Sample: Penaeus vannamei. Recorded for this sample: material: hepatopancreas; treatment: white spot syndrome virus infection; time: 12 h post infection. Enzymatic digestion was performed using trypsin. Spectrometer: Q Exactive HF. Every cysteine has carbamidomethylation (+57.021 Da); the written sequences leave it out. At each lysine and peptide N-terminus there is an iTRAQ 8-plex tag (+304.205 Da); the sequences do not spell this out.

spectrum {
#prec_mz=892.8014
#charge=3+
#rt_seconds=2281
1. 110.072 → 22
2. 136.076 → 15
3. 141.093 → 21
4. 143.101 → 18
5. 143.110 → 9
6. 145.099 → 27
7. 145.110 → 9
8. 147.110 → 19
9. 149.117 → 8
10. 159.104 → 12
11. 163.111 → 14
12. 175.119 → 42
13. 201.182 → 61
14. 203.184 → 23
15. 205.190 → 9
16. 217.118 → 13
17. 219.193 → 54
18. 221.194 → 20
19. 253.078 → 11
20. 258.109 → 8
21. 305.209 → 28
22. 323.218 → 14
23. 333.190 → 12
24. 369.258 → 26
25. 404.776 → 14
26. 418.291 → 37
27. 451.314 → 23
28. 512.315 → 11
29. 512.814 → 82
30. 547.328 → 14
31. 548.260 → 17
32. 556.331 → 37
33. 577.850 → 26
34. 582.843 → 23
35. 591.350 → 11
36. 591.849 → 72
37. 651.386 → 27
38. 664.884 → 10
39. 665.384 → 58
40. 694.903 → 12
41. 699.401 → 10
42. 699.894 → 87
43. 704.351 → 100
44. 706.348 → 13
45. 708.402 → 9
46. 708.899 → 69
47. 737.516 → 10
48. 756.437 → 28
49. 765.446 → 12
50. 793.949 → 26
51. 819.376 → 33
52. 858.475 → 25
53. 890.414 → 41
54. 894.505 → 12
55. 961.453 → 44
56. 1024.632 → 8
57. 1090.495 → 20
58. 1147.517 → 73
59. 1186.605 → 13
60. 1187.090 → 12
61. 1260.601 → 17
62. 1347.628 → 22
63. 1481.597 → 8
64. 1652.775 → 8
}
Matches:
1. KATDSAFSLGEAADGVNCVR, 99%
Modified residues: only the fixed ones
Formula: C99[13C]14H186N32[15N]2O38S
Theoretical neutral mass: 2675.3798 Da
Precursor mass error: +0.9 ppm
Matched intensity: 61%
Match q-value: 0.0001
Protein match: Pyridoxal-dependent decarboxylase domain-containing protein 1 (C7M84_002438, A0A423TQV1)
Residues: 635-654
Taxon: Penaeus vannamei
Peak annotations: 175.119 = y1 | 258.109 = internal-GEA | 369.258 = b1^2+ | 404.776 = b2^2+ | 512.814 = b4^2+ | 547.328 = b5-H2O^2+ | 548.260 = y4 | 556.331 = b5^2+ | 582.843 = b6-H2O^2+ | 591.849 = b6^2+ | 665.384 = b7^2+ | 699.894 = b8-H2O^2+ | 704.351 = y6 | 708.899 = b8^2+ | 737.516 = b1 | 756.437 = b9-H2O^2+ | 765.446 = b9^2+ | 793.949 = b10^2+ | 819.376 = y7 | 858.475 = b11^2+ | 890.414 = y8 | 961.453 = y9 | 1024.632 = b4 | 1090.495 = y10 | 1147.517 = y11 | 1260.601 = y12 | 1347.628 = y13 | 1652.775 = y16